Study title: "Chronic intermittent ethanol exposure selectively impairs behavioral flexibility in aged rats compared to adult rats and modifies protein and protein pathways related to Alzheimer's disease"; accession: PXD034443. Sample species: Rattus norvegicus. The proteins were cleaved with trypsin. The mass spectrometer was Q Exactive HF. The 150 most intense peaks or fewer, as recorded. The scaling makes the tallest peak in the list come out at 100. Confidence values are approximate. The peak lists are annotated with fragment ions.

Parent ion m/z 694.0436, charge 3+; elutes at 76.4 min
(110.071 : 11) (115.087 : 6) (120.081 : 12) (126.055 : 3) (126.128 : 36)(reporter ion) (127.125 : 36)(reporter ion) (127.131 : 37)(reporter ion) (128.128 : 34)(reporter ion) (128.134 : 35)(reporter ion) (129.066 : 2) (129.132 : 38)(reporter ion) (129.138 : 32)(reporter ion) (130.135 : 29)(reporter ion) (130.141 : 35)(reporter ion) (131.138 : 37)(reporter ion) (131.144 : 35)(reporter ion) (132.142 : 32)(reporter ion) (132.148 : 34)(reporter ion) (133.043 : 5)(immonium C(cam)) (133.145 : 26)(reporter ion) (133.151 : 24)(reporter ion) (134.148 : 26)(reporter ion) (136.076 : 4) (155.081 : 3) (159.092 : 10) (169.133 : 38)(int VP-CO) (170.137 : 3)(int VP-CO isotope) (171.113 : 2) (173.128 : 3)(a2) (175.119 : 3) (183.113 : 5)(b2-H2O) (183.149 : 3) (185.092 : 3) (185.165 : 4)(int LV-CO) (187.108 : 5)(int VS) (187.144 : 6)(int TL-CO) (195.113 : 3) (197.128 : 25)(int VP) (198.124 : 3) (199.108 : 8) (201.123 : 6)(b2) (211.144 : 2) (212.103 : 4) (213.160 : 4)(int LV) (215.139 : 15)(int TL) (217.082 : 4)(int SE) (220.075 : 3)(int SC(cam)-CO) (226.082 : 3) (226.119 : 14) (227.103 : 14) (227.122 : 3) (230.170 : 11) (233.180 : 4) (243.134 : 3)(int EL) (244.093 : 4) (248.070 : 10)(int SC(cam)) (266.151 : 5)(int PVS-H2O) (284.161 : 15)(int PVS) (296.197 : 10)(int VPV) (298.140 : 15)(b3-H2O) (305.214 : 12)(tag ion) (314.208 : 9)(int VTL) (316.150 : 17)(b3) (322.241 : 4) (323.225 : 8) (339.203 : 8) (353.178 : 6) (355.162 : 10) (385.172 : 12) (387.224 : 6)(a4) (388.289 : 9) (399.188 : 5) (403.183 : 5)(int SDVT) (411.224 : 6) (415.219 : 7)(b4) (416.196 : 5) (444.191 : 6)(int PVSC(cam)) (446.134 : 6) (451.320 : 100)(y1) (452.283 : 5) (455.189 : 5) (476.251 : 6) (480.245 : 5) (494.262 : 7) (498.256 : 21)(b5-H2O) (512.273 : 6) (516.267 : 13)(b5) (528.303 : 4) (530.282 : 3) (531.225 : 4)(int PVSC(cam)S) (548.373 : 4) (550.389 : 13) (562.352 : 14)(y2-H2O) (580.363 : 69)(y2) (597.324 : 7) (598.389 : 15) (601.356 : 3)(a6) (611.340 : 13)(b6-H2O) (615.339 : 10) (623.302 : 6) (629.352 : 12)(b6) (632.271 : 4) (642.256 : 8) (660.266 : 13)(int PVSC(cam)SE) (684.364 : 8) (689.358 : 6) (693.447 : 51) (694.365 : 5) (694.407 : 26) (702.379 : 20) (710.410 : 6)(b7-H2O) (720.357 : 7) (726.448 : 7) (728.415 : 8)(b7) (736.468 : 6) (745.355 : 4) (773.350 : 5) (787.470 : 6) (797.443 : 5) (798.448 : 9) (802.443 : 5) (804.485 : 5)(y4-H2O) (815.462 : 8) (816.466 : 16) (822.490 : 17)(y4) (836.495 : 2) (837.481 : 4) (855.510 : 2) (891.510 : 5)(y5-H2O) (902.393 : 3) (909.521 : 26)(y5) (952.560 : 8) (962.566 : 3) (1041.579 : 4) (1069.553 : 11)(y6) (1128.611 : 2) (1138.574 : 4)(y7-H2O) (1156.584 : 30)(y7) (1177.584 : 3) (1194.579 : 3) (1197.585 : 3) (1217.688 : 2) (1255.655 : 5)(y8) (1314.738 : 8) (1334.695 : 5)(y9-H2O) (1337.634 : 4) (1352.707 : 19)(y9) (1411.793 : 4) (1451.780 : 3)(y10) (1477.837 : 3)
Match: LSDVTLVPVSC(cam)SELEK(tmtpro), probability 0.99
Elemental formula: C84[13C]7H155N19[15N]2O31S | Theoretical neutral mass: 2079.1094 Da | Error: -0.2 ppm | Explained intensity: 67% | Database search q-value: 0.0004 | Protein's organism: Rattus norvegicus | Precursor neutral mass: 2079.109 Da